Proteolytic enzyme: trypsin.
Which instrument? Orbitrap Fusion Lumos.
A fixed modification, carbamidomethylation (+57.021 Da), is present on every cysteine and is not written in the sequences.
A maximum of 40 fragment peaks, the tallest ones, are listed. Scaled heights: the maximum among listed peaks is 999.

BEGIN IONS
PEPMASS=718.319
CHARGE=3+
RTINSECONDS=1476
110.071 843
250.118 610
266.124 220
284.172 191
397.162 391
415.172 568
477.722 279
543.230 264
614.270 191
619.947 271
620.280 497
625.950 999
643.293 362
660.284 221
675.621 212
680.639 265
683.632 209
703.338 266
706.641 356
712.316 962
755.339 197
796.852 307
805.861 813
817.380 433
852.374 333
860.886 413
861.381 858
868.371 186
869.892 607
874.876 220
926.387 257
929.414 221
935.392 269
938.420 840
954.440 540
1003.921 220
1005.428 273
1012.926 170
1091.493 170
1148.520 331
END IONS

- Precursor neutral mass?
  Mass (neutral) 2151.935 Da, computed as (m/z − 1.00728) × 3.

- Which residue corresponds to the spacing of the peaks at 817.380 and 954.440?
  The distance between the peaks is 137.060, which fits the residue mass of histidine (H), 137.059.

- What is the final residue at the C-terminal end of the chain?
  K = lysine.

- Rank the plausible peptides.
  NYHQTSHHGHHNSSTSGHK
Assignment confidence: 0.99

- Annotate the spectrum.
  110.07: immonium H, 250.12: a2, 266.12: int HQ, 284.17: y2, 397.16: b3-H2O, 415.17: b3, 477.72: y9++, 543.23: b4, 625.95: y17+++, 643.29: y12++, 703.34: y7, 712.32: precursor-H2O+++, 755.34: y14++, 796.85: y15-H2O++, 805.86: y15++, 817.38: y8, 860.89: y16-H2O++, 861.38: y16-NH3++, 868.37: b7, 869.89: y16++, 926.39: b17-H2O++, 929.41: y17-H2O++, 935.39: b17++, 938.42: y17++, 954.44: y9, 1003.92: b18++, 1005.43: b8, 1091.49: y10, 1148.52: y11